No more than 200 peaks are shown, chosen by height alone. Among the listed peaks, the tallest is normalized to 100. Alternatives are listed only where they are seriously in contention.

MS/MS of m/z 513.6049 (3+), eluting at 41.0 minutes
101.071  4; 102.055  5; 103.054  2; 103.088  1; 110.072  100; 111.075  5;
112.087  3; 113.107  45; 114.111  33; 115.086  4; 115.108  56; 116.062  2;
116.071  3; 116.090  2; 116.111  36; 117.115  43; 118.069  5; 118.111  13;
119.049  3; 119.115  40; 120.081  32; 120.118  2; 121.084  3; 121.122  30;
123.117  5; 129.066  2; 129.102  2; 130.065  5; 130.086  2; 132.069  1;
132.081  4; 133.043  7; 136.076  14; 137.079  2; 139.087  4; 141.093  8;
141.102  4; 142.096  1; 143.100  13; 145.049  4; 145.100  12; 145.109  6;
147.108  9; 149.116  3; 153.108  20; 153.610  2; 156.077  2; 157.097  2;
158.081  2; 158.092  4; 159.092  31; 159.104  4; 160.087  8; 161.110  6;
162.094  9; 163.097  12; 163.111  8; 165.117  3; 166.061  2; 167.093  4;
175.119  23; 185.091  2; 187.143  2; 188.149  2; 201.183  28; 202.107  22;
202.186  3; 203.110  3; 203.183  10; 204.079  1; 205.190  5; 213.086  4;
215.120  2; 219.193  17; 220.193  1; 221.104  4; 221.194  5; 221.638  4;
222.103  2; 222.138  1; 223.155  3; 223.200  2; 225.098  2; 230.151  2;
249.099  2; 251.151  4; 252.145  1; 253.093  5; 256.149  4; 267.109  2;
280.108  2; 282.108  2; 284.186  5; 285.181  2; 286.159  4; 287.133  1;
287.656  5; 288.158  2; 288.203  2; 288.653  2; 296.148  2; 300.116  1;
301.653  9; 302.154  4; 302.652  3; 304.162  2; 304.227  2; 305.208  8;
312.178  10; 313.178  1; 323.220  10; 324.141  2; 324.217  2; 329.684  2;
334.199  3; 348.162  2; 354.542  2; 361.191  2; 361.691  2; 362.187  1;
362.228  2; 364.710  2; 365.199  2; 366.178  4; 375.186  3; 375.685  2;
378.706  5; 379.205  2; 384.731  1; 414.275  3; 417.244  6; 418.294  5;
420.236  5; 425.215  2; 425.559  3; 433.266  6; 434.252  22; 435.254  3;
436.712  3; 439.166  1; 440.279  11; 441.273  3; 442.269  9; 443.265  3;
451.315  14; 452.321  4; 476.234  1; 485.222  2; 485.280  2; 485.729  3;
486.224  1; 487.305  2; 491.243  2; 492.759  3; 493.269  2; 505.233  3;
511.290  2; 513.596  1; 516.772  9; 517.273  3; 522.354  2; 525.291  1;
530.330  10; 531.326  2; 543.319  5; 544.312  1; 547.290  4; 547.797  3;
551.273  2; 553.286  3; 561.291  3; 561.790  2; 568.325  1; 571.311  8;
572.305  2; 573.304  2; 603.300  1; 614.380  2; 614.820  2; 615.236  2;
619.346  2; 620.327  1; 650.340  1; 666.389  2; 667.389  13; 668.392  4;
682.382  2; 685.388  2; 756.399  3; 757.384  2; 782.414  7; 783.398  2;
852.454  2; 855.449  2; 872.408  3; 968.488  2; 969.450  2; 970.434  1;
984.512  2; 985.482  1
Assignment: [iTRAQ8plex]-EHWDHLLER
Reliability: high
Molecular formula: C62[13C]7H103N20[15N]O19; Theoretical neutral mass: 1537.7944 Da; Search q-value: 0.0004; From protein: Spectrin alpha chain, erythrocytic 1 (SPTA1, P02549); Location: 1587-1595; Protein's organism: Homo sapiens; Stretches of unproven order: none
Peak assignments: 110.072 -> imm H, 115.108 -> reporter ion, 113.107 -> reporter ion, 117.115 -> reporter ion, 119.115 -> reporter ion, 116.111 -> reporter ion, 114.111 -> reporter ion, 159.092 -> imm W, 121.122 -> reporter ion, 175.119 -> y1, 434.252 -> b1, 118.111 -> reporter ion, 667.389 -> y5, 530.330 -> y4, 571.311 -> b2, 782.414 -> y6, 417.244 -> y3, 543.319 -> a2, 111.075 -> imm H 13C, 102.055 -> imm E, 286.159 -> b2++, 366.178 -> internal DHL, 668.392 -> y5 13C, 158.092 -> y1-NH3, 436.712 -> b4++, 112.087 -> imm R-NH3, 872.408 -> b4, 435.254 -> b1 13C, 505.233 -> b5++, 553.286 -> y8++, 334.199 -> y5++, 968.488 -> y7, 304.162 -> y2, 120.118 -> reporter ion, 757.384 -> b3, 476.234 -> y7-NH3++, 287.133 -> y2-NH3

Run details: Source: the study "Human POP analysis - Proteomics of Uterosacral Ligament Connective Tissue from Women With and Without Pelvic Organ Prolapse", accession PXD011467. Origin (species): Homo sapiens. The sample: material: uterosacral ligament connective tissue. Proteins were digested with trypsin. Instrument used: Q Exactive.